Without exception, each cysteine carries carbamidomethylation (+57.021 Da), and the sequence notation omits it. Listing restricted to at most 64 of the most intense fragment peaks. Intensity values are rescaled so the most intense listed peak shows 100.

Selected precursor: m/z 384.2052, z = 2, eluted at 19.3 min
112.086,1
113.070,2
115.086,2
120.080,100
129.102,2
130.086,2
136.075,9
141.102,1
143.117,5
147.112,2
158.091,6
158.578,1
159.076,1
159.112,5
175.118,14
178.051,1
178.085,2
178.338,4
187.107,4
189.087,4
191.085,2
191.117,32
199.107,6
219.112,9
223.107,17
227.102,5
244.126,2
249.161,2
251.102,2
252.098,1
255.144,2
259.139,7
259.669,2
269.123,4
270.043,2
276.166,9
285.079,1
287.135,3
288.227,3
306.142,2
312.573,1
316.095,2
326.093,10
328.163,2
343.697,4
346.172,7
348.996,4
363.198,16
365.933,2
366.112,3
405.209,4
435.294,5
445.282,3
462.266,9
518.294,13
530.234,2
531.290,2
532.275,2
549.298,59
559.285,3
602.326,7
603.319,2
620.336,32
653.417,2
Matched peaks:
imm(R-NH3) 112.086
imm(F) 120.080
y1-NH3 158.091
int(AS) 159.076
int(SV-CO) 159.112
y1 175.118
int(SV) 187.107
int(ST) 189.087
a2 191.117
b2 219.112
y2-NH3 259.139
y2 276.166
b3 306.142
y3-NH3 346.172
y3 363.198
b4 405.209
y4 462.266
y5-H2O 531.290
y5-NH3 532.275
y5 549.298
y6-H2O 602.326
y6 620.336
Top candidate: FASVSTR
Confidence: almost certain
PTMs: none; Molecular formula: C33H54N10O11; Error: -2.0 ppm; Backbone bonds with an ion: 6 of 6; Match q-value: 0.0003; Residues whose order the peaks leave open: none

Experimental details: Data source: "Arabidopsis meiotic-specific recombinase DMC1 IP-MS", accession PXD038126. Organism(s): Arabidopsis thaliana. Experimental condition: treatment: anti-FLAG immunoprecipitation. The protein sample was treated with trypsin for digestion. MS instrument: Orbitrap Fusion Lumos | fragmentation: HCD.